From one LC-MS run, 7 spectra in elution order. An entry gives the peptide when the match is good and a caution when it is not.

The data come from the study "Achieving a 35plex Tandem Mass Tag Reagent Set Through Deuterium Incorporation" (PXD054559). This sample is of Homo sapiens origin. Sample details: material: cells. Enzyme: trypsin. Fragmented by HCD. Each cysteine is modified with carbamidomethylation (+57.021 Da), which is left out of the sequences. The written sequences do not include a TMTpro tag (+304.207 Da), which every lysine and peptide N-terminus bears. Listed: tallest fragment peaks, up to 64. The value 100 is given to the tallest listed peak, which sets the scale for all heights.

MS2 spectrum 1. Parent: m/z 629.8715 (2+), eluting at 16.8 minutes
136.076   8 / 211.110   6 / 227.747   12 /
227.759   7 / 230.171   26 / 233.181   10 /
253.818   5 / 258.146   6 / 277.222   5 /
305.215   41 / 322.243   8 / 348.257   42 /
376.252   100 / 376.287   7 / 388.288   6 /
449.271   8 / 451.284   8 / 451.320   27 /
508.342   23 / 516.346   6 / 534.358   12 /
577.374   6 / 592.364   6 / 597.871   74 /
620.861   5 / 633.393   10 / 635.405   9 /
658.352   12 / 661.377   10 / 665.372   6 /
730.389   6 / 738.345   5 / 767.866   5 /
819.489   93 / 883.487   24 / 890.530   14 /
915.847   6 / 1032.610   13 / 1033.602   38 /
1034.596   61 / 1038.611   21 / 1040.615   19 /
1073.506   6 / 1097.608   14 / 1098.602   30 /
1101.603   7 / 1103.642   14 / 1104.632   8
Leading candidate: no confident match
Precursor neutral mass: 1257.728 Da

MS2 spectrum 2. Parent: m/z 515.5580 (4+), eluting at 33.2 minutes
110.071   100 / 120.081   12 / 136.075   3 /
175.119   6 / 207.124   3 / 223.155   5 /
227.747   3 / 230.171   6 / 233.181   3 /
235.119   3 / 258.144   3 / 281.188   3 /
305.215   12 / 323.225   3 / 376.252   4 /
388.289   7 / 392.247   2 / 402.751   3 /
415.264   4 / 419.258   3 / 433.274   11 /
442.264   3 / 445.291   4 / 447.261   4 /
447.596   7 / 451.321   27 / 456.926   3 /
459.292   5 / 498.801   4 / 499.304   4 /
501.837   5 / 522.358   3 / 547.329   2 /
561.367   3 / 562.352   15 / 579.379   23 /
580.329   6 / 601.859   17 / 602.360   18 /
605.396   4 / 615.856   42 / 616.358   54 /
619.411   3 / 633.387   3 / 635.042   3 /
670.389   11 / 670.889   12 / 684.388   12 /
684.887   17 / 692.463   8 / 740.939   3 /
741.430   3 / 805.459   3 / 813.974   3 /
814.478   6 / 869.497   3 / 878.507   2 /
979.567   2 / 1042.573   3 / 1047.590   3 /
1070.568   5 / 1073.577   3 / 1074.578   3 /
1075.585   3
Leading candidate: no confident match
Precursor neutral mass: 2058.203 Da

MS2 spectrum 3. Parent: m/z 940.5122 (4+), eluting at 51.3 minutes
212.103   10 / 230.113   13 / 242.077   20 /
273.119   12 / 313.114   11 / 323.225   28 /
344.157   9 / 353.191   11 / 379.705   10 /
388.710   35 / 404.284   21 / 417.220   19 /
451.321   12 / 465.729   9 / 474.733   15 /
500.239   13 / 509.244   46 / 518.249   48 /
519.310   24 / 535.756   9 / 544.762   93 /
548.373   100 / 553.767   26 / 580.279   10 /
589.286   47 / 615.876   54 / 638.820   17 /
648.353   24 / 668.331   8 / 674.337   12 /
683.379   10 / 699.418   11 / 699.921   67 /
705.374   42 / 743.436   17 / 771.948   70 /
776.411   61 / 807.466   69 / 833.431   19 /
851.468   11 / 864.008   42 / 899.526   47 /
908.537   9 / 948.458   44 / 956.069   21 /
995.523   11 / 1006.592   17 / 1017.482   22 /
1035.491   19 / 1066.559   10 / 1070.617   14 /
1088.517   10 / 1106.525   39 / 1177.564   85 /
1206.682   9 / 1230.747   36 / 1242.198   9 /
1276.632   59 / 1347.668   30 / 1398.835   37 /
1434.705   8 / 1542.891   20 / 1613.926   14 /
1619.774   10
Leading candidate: unidentified
Precursor neutral mass: 3758.020 Da

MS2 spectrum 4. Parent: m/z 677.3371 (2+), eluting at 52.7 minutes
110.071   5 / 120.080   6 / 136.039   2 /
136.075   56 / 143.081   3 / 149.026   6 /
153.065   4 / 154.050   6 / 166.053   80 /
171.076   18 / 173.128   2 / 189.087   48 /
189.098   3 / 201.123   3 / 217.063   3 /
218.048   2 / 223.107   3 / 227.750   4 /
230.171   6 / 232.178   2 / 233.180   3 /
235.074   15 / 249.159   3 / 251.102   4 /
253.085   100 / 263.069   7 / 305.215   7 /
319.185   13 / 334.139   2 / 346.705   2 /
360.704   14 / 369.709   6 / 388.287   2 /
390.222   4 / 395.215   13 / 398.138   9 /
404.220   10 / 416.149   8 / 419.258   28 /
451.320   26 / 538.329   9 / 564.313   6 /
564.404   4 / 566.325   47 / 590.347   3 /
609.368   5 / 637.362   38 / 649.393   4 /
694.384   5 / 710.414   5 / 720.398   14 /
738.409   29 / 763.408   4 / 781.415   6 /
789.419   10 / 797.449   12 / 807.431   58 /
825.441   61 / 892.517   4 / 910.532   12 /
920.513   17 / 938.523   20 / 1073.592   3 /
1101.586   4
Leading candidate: no reliable match
Precursor neutral mass: 1352.660 Da

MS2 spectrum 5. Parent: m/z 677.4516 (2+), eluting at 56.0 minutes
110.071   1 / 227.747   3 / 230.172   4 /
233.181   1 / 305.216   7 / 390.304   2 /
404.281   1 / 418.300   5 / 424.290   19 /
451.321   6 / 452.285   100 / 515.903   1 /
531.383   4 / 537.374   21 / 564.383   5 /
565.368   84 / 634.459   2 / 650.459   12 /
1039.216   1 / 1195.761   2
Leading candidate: not identified
Precursor neutral mass: 1352.889 Da

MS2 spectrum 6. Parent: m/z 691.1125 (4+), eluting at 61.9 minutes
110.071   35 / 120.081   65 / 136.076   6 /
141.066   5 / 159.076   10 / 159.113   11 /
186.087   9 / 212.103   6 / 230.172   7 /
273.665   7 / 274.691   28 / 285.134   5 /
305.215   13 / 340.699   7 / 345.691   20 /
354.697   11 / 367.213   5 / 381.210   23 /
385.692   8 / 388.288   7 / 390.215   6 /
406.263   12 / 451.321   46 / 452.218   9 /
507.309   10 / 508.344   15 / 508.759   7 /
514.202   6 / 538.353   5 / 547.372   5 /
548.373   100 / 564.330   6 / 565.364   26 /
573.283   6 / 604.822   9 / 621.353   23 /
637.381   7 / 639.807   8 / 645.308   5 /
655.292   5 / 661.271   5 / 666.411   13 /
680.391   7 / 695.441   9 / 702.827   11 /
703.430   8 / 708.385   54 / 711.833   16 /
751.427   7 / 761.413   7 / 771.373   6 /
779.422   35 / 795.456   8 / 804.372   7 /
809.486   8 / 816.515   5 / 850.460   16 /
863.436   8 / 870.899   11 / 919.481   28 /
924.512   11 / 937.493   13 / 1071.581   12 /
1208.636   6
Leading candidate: no reliable match
Precursor neutral mass: 2760.421 Da

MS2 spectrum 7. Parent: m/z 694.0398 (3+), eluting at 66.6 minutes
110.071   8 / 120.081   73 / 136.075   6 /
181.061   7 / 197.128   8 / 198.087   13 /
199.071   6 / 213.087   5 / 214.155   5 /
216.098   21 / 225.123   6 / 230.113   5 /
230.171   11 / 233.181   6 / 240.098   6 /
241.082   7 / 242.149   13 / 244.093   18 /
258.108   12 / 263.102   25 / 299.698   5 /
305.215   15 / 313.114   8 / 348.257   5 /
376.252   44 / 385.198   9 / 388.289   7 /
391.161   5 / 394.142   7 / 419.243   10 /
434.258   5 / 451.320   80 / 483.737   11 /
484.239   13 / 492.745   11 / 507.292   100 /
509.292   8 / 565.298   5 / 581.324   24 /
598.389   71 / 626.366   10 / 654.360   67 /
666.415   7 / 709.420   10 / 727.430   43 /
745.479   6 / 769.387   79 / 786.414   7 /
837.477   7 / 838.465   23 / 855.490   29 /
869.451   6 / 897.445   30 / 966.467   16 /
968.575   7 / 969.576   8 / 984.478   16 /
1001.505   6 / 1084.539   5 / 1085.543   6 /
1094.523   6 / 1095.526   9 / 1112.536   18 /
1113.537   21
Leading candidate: no reliable match
Precursor neutral mass: 2079.098 Da